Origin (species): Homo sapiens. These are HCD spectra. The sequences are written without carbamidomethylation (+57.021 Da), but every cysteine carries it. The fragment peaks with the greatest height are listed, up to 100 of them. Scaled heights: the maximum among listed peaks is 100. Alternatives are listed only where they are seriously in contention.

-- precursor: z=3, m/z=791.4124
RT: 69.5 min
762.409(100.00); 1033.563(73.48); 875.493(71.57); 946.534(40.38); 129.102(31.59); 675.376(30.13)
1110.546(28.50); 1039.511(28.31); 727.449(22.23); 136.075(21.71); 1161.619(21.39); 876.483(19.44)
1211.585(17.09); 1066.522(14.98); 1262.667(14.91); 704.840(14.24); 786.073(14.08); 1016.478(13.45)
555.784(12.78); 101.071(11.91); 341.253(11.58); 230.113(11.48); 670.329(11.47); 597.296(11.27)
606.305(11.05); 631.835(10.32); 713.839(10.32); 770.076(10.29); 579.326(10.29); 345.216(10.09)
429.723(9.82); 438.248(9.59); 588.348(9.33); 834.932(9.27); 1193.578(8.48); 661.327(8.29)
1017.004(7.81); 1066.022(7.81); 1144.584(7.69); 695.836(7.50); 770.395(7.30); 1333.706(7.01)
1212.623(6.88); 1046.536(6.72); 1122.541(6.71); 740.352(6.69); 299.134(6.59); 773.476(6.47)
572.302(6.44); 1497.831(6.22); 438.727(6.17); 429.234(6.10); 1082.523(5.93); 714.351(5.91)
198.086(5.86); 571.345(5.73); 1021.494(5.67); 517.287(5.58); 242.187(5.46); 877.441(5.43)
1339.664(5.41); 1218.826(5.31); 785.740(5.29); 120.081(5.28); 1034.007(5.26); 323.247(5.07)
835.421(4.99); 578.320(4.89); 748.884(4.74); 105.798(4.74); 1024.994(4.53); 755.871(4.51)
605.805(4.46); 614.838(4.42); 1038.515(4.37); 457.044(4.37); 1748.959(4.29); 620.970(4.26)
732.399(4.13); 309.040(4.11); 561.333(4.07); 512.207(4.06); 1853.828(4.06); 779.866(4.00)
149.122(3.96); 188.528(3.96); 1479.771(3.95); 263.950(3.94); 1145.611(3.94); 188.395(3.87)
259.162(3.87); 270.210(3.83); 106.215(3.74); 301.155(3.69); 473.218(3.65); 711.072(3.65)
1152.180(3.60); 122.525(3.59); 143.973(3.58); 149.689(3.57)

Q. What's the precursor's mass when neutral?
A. The m/z less the proton mass (1.00728), all multiplied by 3, is 2371.215 Da.

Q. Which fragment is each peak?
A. 345.216 -> y3+ +PTK, 588.348 -> y5+ +SR, 675.376 -> y6+ +S, 762.409 -> y7+ +S, 875.493 -> y8+ +L, 438.248 -> y8++, 946.534 -> y9+ +A, 1033.563 -> y10+ +S, 517.287 -> y10++, 1161.619 -> y11+ +Q, 1262.667 -> y12+ +T, 631.835 -> y12++, 1333.706 -> y13+ +A, 748.884 -> y14++ +Y, 1016.478 -> y19++, 1066.022 -> y20++ +V, 1122.541 -> y21++ +L, 242.187 -> b2+ +KL, 341.253 -> b3+ +V, 571.345 -> b5+ +TE, 438.727 -> b8++ +M[Oxidation]GT, 1039.511 -> b9+ +Y, 1110.546 -> b10+ +A, 555.784 -> b10++, 1211.585 -> b11+ +T, 606.305 -> b11++, 1339.664 -> b12+ +Q, 670.329 -> b12++, 713.839 -> b13++ +S, 129.102 -> y1-H2O+, 1144.584 -> y11-NH3+, 572.302 -> y11-H2O++, 1479.771 -> y14-NH3+, 323.247 -> b3-H2O+, 429.723 -> b8-H2O++, 1021.494 -> b9-H2O+, 1193.578 -> b11-H2O+, 597.296 -> b11-H2O++, 661.327 -> b12-H2O++, 704.840 -> b13-H2O++, 740.352 -> b14-H2O++, 770.076 -> prec-CH4SO+++, 785.740 -> prec-NH3+++, 230.113 -> internal TQ, 101.071 -> imm Q, 136.075 -> imm Y, 786.073 -> prec-NH3+++ M+1, 1066.522 -> y20++ M+1

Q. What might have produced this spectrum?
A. KLVTEM[Oxidation]GTYATQSALSSSRPTK (prob. 0.90)

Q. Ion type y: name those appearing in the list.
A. y3, y5, y6, y7, y8, y9, y10, y11, y12, y13, y14, y19, y20 and y21.

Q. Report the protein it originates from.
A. Coatomer subunit beta (COPB1, P53618), residues 513 to 534.

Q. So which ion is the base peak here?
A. The peak at m/z 762.409 belongs to y7+, i.e. the last 7 residues (SSSRPTK), charge 1+.

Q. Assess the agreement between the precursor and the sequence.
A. The expected m/z is 791.4091, making the error +4.2 ppm.